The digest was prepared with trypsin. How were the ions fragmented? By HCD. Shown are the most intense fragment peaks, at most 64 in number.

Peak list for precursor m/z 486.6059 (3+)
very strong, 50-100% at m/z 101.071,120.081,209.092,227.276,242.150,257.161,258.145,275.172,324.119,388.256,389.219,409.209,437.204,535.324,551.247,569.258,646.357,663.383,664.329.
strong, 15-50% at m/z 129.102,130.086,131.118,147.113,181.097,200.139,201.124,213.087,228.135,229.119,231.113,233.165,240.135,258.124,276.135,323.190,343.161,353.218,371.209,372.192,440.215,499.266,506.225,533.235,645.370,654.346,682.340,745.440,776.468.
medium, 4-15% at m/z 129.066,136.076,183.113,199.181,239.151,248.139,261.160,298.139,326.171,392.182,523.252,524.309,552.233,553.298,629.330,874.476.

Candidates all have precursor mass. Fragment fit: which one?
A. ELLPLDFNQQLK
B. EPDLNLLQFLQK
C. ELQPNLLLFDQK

Option B. b and y ion matches: 3 for A, 8 for B and 2 for C.

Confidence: almost certain, 99%
Fragment ions:
immonium Q: 101.071
immonium F: 120.081
y1-H2O: 129.102
y1-NH3: 130.086
y1: 147.113
internal-LN-CO: 200.139
internal-DL-CO: 201.124
b2-H2O: 209.092
internal-PD: 213.087
internal-LN: 228.135
internal-DL: 229.119
internal-FL-CO: 233.165
internal-LQ: 242.150
internal-QF-CO: 248.139
y2-H2O: 257.161
y2-NH3: 258.145
internal-FL: 261.160
y2: 275.172
internal-QF: 276.135
b3-H2O: 324.119
internal-PDL: 326.171
internal-DLN: 343.161
y3: 388.256
internal-LQF: 389.219
b4-H2O: 437.204
internal-PDLN: 440.215
y4: 535.324
b5-H2O: 551.247
b5-NH3: 552.233
internal-PDLNL: 553.298
b5: 569.258
y5-NH3: 646.357
a6: 654.346
y5: 663.383
b6-H2O: 664.329
b6: 682.340
y6: 776.468